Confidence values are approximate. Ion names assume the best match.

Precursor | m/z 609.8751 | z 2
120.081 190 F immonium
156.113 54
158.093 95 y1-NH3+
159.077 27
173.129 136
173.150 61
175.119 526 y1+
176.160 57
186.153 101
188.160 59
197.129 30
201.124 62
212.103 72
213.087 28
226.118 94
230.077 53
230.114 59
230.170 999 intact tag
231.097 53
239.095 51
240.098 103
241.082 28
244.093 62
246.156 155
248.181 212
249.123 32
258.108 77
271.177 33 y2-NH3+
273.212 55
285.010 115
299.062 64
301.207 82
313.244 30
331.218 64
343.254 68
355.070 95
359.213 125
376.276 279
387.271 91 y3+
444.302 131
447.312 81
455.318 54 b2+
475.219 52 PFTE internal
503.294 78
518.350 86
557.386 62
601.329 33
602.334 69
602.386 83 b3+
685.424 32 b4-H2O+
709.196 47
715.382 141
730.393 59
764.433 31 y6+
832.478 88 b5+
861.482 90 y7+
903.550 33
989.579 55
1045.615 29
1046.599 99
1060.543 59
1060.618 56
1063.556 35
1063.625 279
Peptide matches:
1. K[TMT6plex]PFTEVIR [0.70]
2. another sequence or form [0.30]

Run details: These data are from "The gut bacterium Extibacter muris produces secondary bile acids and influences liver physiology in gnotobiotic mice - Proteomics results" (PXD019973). This one is from Mus musculus. The sample: material: liver. The proteins were cleaved with trypsin. The instrument used was Q Exactive HF.